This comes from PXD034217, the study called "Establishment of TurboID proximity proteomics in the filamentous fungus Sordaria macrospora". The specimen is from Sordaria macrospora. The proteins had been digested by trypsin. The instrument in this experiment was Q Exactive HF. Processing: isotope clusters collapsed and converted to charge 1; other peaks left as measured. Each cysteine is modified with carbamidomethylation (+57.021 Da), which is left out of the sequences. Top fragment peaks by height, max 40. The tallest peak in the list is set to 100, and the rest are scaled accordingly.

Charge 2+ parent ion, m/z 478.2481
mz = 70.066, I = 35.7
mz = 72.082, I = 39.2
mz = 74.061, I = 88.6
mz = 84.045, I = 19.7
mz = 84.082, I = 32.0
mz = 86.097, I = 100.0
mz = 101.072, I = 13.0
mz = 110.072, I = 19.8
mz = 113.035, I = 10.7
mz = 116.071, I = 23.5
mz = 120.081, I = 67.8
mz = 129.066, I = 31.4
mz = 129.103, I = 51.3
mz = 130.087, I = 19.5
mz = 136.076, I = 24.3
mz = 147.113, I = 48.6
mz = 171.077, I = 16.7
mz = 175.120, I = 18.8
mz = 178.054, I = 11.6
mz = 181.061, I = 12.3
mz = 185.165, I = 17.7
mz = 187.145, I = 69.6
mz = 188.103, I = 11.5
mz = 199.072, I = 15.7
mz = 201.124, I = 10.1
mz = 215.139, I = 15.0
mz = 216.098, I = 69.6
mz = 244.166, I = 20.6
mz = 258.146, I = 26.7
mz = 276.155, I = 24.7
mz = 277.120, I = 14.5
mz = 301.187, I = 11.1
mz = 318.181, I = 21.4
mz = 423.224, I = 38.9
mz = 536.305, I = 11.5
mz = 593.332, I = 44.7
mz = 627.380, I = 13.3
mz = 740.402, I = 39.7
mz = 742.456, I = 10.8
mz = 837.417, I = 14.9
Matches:
1. TNFGLFEK - 99%
Formula: C45H66N10O13
Error: +0.6 ppm
Intensity explained: 64%
Residues whose order the peaks leave open: T1-N2
Peak assignments: 74.061 a1, 84.045 imm(E-H2O), 84.082 imm(K-NH3), 86.097 imm(L/I), 120.081 imm(F), 129.103 y1-H2O, 130.087 y1-NH3, 147.113 y1, 188.103 a2, 199.072 b2-NH3, 216.098 b2, 258.146 y2-H2O, 276.155 y2, 277.120 internal FE, 318.181 internal FGL, 423.224 y3, 536.305 y4, 593.332 y5, 740.402 y6, 837.417 y7-NH3